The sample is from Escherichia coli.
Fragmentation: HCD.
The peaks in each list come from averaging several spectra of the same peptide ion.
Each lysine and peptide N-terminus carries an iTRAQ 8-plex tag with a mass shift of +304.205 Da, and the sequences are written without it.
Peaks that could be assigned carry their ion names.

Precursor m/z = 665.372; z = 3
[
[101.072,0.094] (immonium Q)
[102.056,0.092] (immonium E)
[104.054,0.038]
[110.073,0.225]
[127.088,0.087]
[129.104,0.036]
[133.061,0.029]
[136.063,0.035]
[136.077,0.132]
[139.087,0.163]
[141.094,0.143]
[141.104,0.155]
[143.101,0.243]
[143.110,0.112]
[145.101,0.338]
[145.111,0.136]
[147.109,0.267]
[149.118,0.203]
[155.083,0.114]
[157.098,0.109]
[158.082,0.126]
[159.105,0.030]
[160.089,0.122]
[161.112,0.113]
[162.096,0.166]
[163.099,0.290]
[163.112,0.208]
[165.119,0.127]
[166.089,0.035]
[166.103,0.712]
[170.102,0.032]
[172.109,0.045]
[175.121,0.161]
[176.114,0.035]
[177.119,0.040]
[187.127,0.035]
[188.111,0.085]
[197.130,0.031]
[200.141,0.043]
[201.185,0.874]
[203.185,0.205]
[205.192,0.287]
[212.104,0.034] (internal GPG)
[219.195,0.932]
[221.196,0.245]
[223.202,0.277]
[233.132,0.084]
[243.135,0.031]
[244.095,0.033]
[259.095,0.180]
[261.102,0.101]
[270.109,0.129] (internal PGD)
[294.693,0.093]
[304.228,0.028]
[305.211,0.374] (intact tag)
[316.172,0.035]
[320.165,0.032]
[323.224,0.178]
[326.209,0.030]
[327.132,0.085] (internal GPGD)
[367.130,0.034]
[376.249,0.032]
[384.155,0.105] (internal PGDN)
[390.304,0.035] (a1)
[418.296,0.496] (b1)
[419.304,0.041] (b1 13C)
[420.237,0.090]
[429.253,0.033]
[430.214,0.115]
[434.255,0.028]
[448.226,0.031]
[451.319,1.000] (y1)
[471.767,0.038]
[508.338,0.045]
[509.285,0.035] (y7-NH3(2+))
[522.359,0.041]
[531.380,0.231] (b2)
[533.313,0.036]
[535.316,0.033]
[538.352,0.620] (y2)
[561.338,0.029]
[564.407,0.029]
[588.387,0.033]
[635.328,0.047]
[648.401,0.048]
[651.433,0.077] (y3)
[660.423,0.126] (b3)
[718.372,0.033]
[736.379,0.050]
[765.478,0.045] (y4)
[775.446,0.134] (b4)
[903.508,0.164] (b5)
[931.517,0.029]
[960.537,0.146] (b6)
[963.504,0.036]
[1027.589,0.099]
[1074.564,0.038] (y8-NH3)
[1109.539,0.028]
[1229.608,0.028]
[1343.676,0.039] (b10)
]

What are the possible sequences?
LLEDQGPGDNISK
P(correct): 0.99

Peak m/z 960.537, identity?
The identity of the m/z 960.537 peak is b6: the first 6 residues (LLEDQG), charge 1+.

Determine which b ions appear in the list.
b1, b2, b3, b4, b5, b6 and b10.

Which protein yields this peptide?
Putative uric acid sigma-54-dependent transcriptional regulator UacR (uacR, Q46802), residues 148 to 160.

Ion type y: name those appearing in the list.
y1, y2, y3 and y4.